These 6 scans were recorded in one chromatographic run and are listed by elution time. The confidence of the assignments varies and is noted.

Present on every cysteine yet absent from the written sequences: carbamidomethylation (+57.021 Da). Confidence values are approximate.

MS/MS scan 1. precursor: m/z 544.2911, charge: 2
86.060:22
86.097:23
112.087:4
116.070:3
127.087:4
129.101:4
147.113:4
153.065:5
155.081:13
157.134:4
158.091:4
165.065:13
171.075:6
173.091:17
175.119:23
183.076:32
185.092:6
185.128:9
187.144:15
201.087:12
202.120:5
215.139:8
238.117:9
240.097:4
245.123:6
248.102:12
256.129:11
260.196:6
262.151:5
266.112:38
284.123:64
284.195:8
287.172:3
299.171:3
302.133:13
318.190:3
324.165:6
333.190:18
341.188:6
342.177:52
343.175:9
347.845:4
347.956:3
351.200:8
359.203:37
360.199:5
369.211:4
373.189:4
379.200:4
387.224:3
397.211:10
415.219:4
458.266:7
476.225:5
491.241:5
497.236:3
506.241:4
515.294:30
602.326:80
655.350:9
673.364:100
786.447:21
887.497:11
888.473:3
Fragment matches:
175.119  y1+ +R
262.151  y2+ +S
359.203  y3+ +P
515.294  y5+ +GV
602.326  y6+ +S
673.364  y7+ +A
786.447  y8+ +L
887.497  y9+ +T
201.087  b2+ +[Acetyl]-AS
302.133  b3+ +T
415.219  b4+ +L
158.091  y1-NH3+
245.123  y2-NH3+
342.177  y3-NH3+
655.350  y7-H2O+
183.076  b2-H2O+
284.123  b3-H2O+
397.211  b4-H2O+
86.060  a1+
173.091  a2+
387.224  a4+
157.134  int LA-CO
185.092  int PS
185.128  int LA
187.144  int TL-CO
215.139  int TL
86.097  Imm-L/I
112.087  Imm-R-NH3
Match: [Acetyl]-ASTLASGVPSR
Chance of being right: 90%
Alternative assignments: n/a

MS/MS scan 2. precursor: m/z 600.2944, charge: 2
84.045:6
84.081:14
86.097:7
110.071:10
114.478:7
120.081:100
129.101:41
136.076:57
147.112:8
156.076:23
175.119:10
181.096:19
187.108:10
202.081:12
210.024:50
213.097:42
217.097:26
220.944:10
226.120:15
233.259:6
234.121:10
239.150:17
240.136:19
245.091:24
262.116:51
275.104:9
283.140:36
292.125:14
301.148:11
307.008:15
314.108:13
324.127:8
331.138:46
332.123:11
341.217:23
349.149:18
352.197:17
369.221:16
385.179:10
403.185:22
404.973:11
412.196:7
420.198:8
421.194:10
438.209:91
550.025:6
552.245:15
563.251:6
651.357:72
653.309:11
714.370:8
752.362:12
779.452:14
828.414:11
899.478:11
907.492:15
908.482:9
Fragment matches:
156.076  y1+ +H
213.097  y2+ +G
438.209  y4+ +PQ
552.245  y5+ +N
653.309  y6+ +T
752.362  y7+ +V
262.116  b2+ +FN
349.149  b3+ +S
324.127  y3-NH3+
420.198  y4-H2O+
245.091  b2-NH3+
331.138  b3-H2O+
332.123  b3-NH3+
234.121  a2+
187.108  int SV
202.081  int NS
283.140  int PQG
301.148  int NSV
84.045  Imm-Q-NH3
110.071  Imm-H
120.081  Imm-F
Match: FNSVVTNPQGH
Chance of being right: 99%
Alternative assignments: n/a

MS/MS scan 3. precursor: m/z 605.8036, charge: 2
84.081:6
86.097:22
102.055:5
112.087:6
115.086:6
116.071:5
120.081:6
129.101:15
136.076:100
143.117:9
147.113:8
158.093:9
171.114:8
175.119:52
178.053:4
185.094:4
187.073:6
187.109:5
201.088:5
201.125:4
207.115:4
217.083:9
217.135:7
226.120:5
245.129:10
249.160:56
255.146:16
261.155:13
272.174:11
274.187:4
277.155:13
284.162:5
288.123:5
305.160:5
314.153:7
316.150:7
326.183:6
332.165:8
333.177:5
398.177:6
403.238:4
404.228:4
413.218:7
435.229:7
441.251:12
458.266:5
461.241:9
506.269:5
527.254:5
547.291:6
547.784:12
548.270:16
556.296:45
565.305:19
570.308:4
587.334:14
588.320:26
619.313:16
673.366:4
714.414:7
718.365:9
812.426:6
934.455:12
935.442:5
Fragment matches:
147.113  y1+ +K
261.155  y2+ +N
461.241  y4+ +GE[Methyl]
548.270  y5+ +S
619.313  y6+ +A
718.365  y7+ +V
934.455  y9+ +SE
277.155  b2+ +YL
129.101  y1-H2O+
249.160  a2+
316.150  int SEV
84.081  Imm-K-NH3
86.097  Imm-L/I
102.055  Imm-E
136.076  Imm-Y
Match: YLSEVASGE[Methyl]NK
Chance of being right: 85%
Alternative assignments: none of these (confidence 15%)

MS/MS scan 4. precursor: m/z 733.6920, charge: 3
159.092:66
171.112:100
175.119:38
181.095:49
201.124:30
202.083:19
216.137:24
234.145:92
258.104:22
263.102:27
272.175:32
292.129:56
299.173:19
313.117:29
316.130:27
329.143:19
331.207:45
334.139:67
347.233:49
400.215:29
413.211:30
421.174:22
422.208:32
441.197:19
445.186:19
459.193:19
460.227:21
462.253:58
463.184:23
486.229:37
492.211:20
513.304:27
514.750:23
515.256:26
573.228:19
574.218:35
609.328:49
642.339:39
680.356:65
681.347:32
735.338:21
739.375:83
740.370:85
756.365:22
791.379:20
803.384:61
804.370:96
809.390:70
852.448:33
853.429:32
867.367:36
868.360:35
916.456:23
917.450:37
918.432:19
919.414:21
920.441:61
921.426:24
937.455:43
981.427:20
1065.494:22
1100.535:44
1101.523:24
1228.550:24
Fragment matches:
234.145  y2+ +SK
347.233  y3+ +I
462.253  y4+ +D
609.328  y5+ +F
680.356  y6+ +A
809.390  y7+ +E
937.455  y8+ +Q
1100.535  y9+ +Y
171.112  b1+ +[Acetyl]-K
299.173  b2+ +Q
400.215  b3+ +T
513.304  b4+ +I
642.339  b5+ +E
422.208  b7++ +NS
514.750  b9++ +QG
216.137  y2-H2O+
791.379  y7-H2O+
920.441  y8-NH3+
460.227  y8-H2O++
739.375  b6-NH3+
413.211  b7-H2O++
201.124  int IS
202.083  int NS
263.102  int FD
292.129  int YQ
329.143  int QEA
334.139  int AFD
515.256  b9++ 13C
Match: [Acetyl]-KQTIENSQGAYQEAFDISK
Chance of being right: 90%
Alternative assignments: n/a

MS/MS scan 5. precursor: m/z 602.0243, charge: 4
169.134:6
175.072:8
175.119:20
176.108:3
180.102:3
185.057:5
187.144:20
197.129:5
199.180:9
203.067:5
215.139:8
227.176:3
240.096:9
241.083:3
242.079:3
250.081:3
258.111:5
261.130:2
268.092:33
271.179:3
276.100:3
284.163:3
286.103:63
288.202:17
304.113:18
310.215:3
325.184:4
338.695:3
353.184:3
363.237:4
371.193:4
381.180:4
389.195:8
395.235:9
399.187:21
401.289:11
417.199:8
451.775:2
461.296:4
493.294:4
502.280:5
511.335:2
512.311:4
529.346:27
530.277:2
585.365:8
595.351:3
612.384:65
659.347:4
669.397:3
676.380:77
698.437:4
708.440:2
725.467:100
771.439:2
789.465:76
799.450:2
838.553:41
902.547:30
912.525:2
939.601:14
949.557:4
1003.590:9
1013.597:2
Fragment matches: nothing assigned
Match: none found

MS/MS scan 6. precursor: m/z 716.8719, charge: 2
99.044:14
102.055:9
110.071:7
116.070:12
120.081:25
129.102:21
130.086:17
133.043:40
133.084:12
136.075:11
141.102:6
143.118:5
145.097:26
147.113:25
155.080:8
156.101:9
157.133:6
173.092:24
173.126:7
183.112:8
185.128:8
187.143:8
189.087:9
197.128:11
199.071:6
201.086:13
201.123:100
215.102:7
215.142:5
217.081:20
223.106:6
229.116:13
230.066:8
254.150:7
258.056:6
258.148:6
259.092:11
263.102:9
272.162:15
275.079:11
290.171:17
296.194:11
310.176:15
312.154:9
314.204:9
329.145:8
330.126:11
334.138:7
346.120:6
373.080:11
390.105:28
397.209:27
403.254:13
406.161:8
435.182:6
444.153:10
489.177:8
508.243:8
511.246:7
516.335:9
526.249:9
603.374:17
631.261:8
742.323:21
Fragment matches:
147.113  y1+ +K
290.171  y2+ +E[Methyl]
403.254  y3+ +L
516.335  y4+ +L
603.374  y5+ +S
229.116  b2+ +DI
129.102  y1-H2O+
130.086  y1-NH3+
272.162  y2-H2O+
201.123  a2+
296.194  int LSL-H2O
314.204  int LSL
329.145  int NDV
390.105  int CND
489.177  int CNDV
133.043  Imm-C(cam)
Match: DICNDVLSLLE[Methyl]K
Chance of being right: 90%
Alternative assignments: n/a

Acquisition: The sample originates from Mus musculus. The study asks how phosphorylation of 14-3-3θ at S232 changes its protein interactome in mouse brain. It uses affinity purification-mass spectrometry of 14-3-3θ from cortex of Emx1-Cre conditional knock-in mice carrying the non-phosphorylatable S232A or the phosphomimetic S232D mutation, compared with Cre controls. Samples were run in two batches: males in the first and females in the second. Recorded for this sample: material: cerebral cortex; genotype: Cre control; sex: male; time: 3 months of age; extract: anti-14-3-3θ immunoprecipitation. Enzyme used for proteolysis: trypsin. Instrument and fragmentation method: LTQ Orbitrap Velos, HCD.